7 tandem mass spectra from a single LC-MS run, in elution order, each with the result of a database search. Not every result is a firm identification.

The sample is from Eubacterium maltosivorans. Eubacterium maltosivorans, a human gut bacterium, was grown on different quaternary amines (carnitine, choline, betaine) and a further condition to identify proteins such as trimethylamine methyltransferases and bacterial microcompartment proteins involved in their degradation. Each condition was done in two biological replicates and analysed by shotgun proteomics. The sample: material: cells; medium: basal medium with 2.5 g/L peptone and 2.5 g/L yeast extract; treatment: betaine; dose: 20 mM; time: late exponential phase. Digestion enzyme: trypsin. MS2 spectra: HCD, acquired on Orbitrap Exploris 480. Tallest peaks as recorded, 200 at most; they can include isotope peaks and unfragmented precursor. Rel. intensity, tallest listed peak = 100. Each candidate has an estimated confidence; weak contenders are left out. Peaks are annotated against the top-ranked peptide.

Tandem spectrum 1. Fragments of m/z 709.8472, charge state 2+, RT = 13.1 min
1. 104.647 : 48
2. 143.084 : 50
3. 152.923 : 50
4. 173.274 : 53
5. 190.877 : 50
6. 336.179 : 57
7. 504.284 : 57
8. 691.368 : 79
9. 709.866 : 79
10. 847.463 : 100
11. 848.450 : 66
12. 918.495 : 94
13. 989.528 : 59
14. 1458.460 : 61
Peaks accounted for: 691.368 [y(6)] | 847.463 [y(8)] | 918.495 [y(9)] | 989.528 [y(10)]
Candidate sequences:
  ENADAAGVSNLTTR (90%)
Observed mass: 1417.680 Da

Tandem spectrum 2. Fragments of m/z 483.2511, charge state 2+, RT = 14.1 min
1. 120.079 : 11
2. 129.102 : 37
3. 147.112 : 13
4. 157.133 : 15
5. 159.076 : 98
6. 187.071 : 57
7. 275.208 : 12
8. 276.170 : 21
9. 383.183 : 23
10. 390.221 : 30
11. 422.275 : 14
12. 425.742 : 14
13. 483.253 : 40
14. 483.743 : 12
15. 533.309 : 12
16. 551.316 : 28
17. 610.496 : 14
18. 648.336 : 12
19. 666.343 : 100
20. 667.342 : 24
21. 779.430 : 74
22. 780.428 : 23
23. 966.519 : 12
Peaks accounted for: 120.079 [F immonium] | 129.102 [y(1)-H2O] | 147.112 [y(1)] | 159.076 [a(2)] | 187.071 [b(2)] | 275.208 [y(2)] | 276.170 [internal FK] | 390.221 [y(6)++] | 422.275 [y(3)] | 425.742 [y(7)++] | 483.253 [p++] | 533.309 [y(4)-H2O] | 551.316 [y(4)] | 648.336 [y(5)-H2O] | 666.343 [y(5)] | 667.342 [y(5) isotope] | 779.430 [y(6)] | 780.428 [y(6) isotope]
Candidate sequences:
  DALDEFKK (99%)
Observed mass: 964.488 Da

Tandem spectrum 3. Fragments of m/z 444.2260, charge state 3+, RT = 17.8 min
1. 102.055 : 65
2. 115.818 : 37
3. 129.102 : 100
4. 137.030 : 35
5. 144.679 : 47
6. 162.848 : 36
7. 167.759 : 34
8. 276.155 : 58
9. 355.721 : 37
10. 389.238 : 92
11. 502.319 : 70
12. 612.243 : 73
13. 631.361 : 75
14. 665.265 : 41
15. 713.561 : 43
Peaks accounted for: 102.055 [E immonium] | 129.102 [y(1)-H2O] | 276.155 [y(2)] | 389.238 [y(3)] | 502.319 [y(4)] | 612.243 [b(5)-NH3] | 631.361 [y(5)]
Candidate sequences:
  QFHDTAELLEK (90%)
Observed mass: 1329.656 Da

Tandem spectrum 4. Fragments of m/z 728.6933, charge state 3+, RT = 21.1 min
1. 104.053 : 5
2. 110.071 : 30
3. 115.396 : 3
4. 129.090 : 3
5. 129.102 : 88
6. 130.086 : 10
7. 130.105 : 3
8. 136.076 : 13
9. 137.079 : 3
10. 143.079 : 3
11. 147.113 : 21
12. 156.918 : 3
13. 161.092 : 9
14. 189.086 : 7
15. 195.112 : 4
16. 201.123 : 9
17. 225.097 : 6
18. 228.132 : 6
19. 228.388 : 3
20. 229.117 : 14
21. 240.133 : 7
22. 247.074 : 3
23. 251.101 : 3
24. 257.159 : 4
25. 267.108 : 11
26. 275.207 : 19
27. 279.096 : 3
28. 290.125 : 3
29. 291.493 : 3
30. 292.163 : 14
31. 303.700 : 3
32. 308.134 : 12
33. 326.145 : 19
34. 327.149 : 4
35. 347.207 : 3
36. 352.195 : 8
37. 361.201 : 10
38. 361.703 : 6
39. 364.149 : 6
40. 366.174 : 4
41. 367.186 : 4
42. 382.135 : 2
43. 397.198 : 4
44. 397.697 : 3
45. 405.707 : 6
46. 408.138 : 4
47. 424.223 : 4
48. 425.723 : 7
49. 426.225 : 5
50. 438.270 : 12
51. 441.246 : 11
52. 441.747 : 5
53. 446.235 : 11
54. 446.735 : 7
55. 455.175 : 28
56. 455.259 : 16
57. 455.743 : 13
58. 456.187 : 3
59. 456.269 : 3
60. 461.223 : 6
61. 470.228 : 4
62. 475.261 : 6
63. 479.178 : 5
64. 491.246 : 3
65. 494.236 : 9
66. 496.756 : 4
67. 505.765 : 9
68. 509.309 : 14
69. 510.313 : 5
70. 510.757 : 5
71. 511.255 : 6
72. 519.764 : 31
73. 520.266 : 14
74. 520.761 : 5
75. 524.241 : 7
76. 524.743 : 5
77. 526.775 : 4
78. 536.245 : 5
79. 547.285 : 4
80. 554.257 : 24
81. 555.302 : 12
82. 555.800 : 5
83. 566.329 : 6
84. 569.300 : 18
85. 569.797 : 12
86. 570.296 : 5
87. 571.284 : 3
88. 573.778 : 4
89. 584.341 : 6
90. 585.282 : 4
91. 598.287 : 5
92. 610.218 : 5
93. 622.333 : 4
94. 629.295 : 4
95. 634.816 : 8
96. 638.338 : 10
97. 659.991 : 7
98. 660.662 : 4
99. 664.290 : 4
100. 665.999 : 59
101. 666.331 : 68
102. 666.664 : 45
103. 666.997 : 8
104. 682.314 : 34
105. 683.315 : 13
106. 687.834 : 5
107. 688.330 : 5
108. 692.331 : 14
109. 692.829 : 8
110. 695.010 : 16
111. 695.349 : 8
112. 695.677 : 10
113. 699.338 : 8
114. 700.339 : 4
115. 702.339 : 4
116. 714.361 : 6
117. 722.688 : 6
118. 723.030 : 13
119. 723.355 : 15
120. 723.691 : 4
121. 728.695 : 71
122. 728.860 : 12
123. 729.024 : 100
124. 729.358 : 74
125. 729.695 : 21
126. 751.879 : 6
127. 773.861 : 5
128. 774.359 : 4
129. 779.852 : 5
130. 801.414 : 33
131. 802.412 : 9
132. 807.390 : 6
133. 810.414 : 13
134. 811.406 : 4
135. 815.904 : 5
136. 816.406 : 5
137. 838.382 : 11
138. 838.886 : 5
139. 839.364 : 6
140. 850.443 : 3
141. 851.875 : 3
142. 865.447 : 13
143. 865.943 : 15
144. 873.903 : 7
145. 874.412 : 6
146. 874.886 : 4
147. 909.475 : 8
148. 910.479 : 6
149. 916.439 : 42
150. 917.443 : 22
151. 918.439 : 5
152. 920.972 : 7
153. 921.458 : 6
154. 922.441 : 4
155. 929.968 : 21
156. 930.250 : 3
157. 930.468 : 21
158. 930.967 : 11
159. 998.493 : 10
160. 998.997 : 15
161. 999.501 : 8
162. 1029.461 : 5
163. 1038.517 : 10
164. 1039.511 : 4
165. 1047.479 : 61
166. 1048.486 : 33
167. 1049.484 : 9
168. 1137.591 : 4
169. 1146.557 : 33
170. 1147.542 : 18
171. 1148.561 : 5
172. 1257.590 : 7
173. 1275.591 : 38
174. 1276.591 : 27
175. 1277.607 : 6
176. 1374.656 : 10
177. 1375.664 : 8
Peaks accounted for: 104.053 [M immonium] | 110.071 [H immonium] | 129.102 [y(1)-H2O] | 130.086 [y(1)-NH3] | 130.105 [y(1)-H2O isotope] | 136.076 [Y immonium] | 137.079 [Y immonium isotope] | 147.113 [y(1)] | 161.092 [a(2)] | 189.086 [b(2)] | 201.123 [internal EV-CO] | 225.097 [internal SH] | 228.132 [internal VQ] | 229.117 [internal EV] | 247.074 [internal MD] | 251.101 [internal DY-CO] | 257.159 [internal QK] | 267.108 [internal HE] | 275.207 [y(2)] | 279.096 [internal DY] | 292.163 [internal YK] | 308.134 [b(3)-H2O] | 326.145 [b(3)] | 327.149 [b(3) isotope] | 364.149 [internal YEA] | 366.174 [internal HEV] | 397.198 [b(7)-NH3++] | 397.697 [b(7)-NH3++ isotope] | 405.707 [b(7)++] | 408.138 [internal DYE] | 438.270 [y(3)] | 446.235 [b(8)-H2O++] | 446.735 [b(8)-H2O++ isotope] | 479.178 [internal DYEA] | 494.236 [internal HEVQ] | 509.309 [y(4)] | 510.313 [y(4) isotope] | 510.757 [b(9)-H2O++] | 511.255 [b(9)-NH3++] | 519.764 [b(9)++] | 520.266 [b(9)++ isotope] | 524.241 [y(8)++] | 524.743 [y(8)++ isotope] | 536.245 [b(5)-H2O] | 554.257 [b(5)] | 569.300 [b(10)++] | 569.797 [b(10)++ isotope] | 570.296 [b(10)++ 2nd isotope] | 573.778 [y(9)++] | 629.295 [y(10)-H2O++] | 634.816 [b(11)++] | 665.999 [y(16)+++] | 666.331 [y(16)+++ isotope] | 666.664 [y(16)+++ 2nd isotope] | 666.997 [y(16)+++ 3rd isotope] | 682.314 [b(6)] | 683.315 [b(6) isotope] | 687.834 [y(11)++] | 688.330 [y(11)++ isotope] | 692.331 [b(12)++] | 692.829 [b(12)++ isotope] | 695.010 [y(17)+++] | 695.349 [y(17)+++ isotope] | 722.688 [p-H2O+++] | 728.695 [p+++] | 729.024 [p+++ isotope] | 729.358 [p+++ 2nd isotope] | 729.695 [p+++ 3rd isotope] | 751.879 [y(12)++] | 773.861 [b(13)++] | 774.359 [b(13)++ isotope] | 801.414 [y(6)] | 802.412 [y(6) isotope] | 807.390 [y(13)-NH3++] | 810.414 [b(7)] | 815.904 [y(13)++] | 816.406 [y(13)++ isotope] | 838.382 [b(14)++] | 838.886 [b(14)++ isotope] | 865.447 [y(14)++] | 865.943 [y(14)++ isotope] | 873.903 [b(15)++] | 874.412 [b(15)++ isotope] | 909.475 [b(8)] | 910.479 [b(8) isotope] | 916.439 [y(7)] | 917.443 [y(7) isotope] | 918.439 [y(7) 2nd isotope] | 921.458 [y(15)-NH3++] | 929.968 [y(15)++] | 930.468 [y(15)++ isotope] | 930.967 [y(15)++ 2nd isotope] | 998.493 [y(16)++] | 998.997 [y(16)++ isotope] | 999.501 [y(16)++ 2nd isotope] | 1029.461 [y(8)-H2O] | 1038.517 [b(9)] | 1039.511 [b(9) isotope] | 1047.479 [y(8)] | 1048.486 [y(8) isotope] | 1049.484 [y(8) 2nd isotope] | 1137.591 [b(10)] | 1146.557 [y(9)] | 1257.590 [y(10)-H2O] | 1275.591 [y(10)] | 1276.591 [y(10) isotope] | 1374.656 [y(11)] | 1375.664 [y(11) isotope]
Candidate sequences:
  TSHEVQKVEVMDYEAYKK (99%)
Observed mass: 2183.058 Da

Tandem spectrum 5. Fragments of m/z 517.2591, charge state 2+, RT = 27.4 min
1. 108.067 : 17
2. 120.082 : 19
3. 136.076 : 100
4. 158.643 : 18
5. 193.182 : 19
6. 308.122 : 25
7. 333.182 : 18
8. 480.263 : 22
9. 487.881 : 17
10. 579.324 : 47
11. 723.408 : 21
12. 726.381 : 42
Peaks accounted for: 120.082 [F immonium] | 136.076 [Y immonium] | 308.122 [b(3)] | 333.182 [y(3)] | 480.263 [y(4)] | 579.324 [y(5)] | 726.381 [y(6)]
Candidate sequences:
  SGYFVFSAR (99%)
Observed mass: 1032.504 Da

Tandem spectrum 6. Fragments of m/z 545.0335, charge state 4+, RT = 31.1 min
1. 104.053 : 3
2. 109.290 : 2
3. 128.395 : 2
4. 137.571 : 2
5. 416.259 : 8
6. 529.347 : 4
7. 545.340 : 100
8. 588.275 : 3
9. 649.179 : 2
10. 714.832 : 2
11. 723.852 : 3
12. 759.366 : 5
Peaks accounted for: 104.053 [M immonium] | 416.259 [y(4)] | 529.347 [y(5)] | 588.275 [b(10)++] | 714.832 [b(13)-H2O++] | 723.852 [b(13)++] | 759.366 [b(14)++]
Candidate sequences:
  KDHTAHLQDELTGAMIGLAR (90%)
Observed mass: 2176.105 Da

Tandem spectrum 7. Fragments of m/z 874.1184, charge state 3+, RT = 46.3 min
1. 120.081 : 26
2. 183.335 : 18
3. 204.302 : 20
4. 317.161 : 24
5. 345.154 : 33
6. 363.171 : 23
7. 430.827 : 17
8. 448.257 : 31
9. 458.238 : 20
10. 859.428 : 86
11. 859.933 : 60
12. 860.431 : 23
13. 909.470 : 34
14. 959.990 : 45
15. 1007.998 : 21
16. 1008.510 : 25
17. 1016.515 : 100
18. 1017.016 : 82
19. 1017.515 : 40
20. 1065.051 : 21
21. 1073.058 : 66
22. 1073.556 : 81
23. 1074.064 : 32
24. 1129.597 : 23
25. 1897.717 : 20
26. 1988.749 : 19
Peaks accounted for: 120.081 [F immonium] | 345.154 [b(4)-H2O] | 363.171 [b(4)] | 458.238 [b(5)-H2O] | 859.428 [y(15)++] | 859.933 [y(15)++ isotope] | 860.431 [y(15)++ 2nd isotope] | 1007.998 [y(18)-NH3++] | 1016.515 [y(18)++] | 1017.016 [y(18)++ isotope] | 1017.515 [y(18)++ 2nd isotope] | 1073.058 [y(19)++] | 1073.556 [y(19)++ isotope] | 1074.064 [y(19)++ 2nd isotope] | 1129.597 [y(20)++]
Candidate sequences:
  GGTFLLNTVWSVDELGERLPASMK (60%)
  another sequence or form (40%)
Observed mass: 2619.333 Da